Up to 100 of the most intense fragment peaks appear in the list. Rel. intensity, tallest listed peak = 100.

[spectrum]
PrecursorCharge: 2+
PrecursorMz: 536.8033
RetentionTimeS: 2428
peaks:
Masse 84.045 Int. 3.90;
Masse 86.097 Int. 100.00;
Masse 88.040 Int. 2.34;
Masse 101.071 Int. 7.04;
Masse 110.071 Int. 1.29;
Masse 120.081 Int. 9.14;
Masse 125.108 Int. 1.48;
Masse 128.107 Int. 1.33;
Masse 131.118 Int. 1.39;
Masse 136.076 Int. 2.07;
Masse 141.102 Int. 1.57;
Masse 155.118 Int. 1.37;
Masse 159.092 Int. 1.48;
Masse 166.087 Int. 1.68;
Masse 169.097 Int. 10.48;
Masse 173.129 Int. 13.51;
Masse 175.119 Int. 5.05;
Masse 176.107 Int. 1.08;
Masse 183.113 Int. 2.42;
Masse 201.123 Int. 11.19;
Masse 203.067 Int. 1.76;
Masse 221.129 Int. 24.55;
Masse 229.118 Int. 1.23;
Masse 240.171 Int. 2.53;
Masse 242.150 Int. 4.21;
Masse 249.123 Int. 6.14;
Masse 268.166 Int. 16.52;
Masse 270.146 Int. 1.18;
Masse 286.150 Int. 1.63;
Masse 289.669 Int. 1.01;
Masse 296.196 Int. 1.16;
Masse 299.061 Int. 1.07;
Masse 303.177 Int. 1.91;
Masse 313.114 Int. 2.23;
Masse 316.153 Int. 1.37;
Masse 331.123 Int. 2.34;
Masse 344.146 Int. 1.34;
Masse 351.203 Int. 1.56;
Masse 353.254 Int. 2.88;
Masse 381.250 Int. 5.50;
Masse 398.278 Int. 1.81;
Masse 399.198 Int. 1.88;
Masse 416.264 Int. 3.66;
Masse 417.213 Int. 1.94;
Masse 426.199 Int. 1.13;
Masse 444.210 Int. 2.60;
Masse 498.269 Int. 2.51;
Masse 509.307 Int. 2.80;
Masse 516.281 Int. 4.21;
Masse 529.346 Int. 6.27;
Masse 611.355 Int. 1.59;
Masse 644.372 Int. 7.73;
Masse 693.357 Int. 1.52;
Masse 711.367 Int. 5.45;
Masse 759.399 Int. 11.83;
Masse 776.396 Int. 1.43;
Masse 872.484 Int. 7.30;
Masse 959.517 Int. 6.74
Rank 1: LSLDDLLQR (high)
Elemental formula: C46H81N13O16 | Precursor error: -0.4 ppm | Matched intensity: 60% | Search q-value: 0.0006 | Protein's organism: Homo sapiens | Residues the ladder does not order: none
Assigned peaks:
Imm-L/I	86.097
a2	173.129
y6	759.399
b2	201.123
y5	644.372
y7	872.484
Imm-Q	101.071
y8	959.517
y4	529.346
y1	175.119
internal LQ	242.150
Imm-Q-NH3	84.045
y3	416.264
b2-H2O	183.113
Imm-D	88.040
y2	303.177
y2-NH3	286.150
internal SLD	316.153
internal LDD	344.146
internal LD	229.118
b3-H2O	296.196

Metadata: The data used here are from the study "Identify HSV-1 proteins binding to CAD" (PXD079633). The sample derives from Homo sapiens. Experimental condition: strain: HEK293T; material: cell lysate; genotype: overexpression of Flag-tagged CAD; treatment: HSV-1 infection. Protein digestion was performed with trypsin. Instrument: Q Exactive (fragmentation by HCD).